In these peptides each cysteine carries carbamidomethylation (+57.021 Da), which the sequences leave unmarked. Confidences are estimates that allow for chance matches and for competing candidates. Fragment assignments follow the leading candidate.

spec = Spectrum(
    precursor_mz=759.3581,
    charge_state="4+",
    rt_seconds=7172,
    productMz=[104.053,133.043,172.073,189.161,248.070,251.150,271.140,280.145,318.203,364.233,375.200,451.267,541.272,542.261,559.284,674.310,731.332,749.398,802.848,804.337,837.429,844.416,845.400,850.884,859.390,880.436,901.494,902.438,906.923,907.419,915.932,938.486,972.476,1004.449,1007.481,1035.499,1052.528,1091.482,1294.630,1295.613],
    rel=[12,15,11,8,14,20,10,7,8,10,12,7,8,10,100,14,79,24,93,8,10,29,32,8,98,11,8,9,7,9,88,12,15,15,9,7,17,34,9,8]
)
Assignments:
y4: 375.20
y6: 559.28
y6^2: 280.15
y7: 674.31
y8: 731.33
y9: 844.42
y10: 1004.45
y11: 1091.48
b2: 172.07
b3: 271.14
b16^2: 802.85
b17^2: 859.39
b18^2: 915.93
b19^2: 972.48
y6-18: 541.27
y6-17: 542.26
b17-17^2: 850.88
b18-18^2: 906.92
b18-17^2: 907.42
b20-17^2: 1007.48
int. SC: 248.07
immonium C(cam): 133.04
Interpretation: GNVANPHTSHCLGSGDILISCLGDPSGNGK, probability 0.90
Modifications: only the fixed ones
Molecular formula: C124H200N40O45S2
Calculated monoisotopic mass: 3033.4033 Da
Bond coverage: 12 of 29
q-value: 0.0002
Protein: Methanethiol oxidase (SELENBP1, A0A8V1ABZ5)
Species: Gallus gallus
Residues whose order the peaks leave open: G1-N2, A4-D16, P25-S26, G27-K30

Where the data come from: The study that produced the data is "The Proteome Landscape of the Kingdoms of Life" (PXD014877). Sample conditions: organism: Gallus gallus; fraction: high-pH fraction 7. Enzyme used for proteolysis: trypsin. Instrument: Q Exactive, HCD.